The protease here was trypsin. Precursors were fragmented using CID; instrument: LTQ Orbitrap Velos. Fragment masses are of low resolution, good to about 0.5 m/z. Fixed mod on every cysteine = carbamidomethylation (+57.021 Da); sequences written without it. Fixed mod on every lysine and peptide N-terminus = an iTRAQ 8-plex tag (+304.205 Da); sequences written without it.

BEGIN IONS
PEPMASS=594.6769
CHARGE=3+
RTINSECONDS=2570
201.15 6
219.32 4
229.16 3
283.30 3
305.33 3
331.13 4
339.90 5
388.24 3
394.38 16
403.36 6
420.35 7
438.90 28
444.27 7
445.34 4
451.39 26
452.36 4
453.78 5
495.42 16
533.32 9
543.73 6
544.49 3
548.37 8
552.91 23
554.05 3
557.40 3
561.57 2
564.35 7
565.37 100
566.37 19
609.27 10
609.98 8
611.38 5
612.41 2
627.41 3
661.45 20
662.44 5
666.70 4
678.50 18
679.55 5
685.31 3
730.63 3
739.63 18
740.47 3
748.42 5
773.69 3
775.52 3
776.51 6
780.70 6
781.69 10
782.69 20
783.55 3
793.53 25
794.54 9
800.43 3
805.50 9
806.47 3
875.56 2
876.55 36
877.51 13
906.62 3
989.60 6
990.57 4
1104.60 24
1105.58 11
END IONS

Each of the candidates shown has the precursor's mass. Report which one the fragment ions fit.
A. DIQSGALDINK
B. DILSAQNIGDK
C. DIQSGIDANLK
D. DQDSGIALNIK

Which one? A, DIQSGALDINK.

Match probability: 99%
Labelled peaks: y1 at 451.39, y2 at 565.37, y2++ at 283.30, y3 at 678.50, y4 at 793.53, y5 at 906.62, y5++ at 453.78, y8++ at 561.57, b1 at 420.35, b2 at 533.32, b3 at 661.45, b4 at 748.42, b5 at 805.50, b5++ at 403.36, b6 at 876.55, b6++ at 438.90, b7 at 989.60, b7++ at 495.42, b8 at 1104.60, b9++ at 609.27, y2-NH3 at 548.37, y4-H2O at 775.52, y4-NH3 at 776.51, b5-H2O++ at 394.38, y1 isotope at 452.36, y2 isotope at 566.37, b3 isotope at 662.44, y3 isotope at 679.55, y4 isotope at 794.54, b5 isotope at 806.47, b6 isotope at 877.51, b7 isotope at 990.57, b8 isotope at 1105.58